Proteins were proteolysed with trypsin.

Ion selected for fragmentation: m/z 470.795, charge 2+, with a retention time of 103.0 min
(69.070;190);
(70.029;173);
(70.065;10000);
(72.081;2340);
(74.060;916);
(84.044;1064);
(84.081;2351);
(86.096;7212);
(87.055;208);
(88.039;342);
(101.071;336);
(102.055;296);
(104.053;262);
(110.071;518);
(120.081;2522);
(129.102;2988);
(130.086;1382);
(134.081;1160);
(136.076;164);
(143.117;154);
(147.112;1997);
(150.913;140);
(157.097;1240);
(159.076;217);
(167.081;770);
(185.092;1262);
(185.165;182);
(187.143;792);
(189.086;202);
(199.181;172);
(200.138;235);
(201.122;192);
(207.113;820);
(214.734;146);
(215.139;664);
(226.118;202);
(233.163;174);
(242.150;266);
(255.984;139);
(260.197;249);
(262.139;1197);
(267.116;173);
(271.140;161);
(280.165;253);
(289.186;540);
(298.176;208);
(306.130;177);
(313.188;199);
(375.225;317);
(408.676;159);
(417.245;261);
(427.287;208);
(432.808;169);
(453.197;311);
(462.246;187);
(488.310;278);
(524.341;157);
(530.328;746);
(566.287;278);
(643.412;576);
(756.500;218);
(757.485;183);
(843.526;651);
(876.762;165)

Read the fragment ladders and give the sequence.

The precursor m/z of 470.795 at charge 2+ translates to a neutral mass of 939.575 Da.

y ions in order from the C-terminus, measured from water plus a proton (19.018):
y1 147.112: +128.094 = K
y3 289.186: +142.074 = perhaps A + A
y4 417.245: +128.059 = Q
y5 530.328: +113.083 = L/I
y6 643.412: +113.084 = L/I
y7 756.500: +113.088 = L/I
y8 843.526: +87.026 = S
Last y ion to MH+: 97.06 = P

b series, N-terminal end first, starting from the mass of a proton (1.007):
b2 185.092: +184.085 = a gap that may be P + S (this step gives no order)
b3 298.176: +113.084 = L/I
b5 524.341: +226.165 = perhaps L/I + L/I

The steps fix PSLLLQ<142.074>K, where a mass stands for residues that they leave open. I and L are not distinguished.

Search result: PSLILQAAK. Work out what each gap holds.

142.074 = AA (calculated 142.074)
The peptide's calculated mass is 939.575 Da.

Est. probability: 99%
Annotated peaks: 147.112 = y1, 289.186 = y3, 417.245 = y4, 530.328 = y5, 643.412 = y6, 756.500 = y7, 843.526 = y8, 185.092 = b2, 298.176 = b3, 524.341 = b5, 129.102 = y1-H2O, 130.086 = y1-NH3, 200.138 = y2-H2O, 201.122 = y2-NH3, 167.081 = b2-H2O, 280.165 = b3-H2O, 157.097 = a2, 242.150 = internal LQ, 271.140 = internal QAA, 313.188 = internal LQA, 427.287 = internal SLIL, 70.065 = imm P, 84.044 = imm Q-NH3, 84.081 = imm K-NH3, 86.096 = imm L/I, 101.071 = imm Q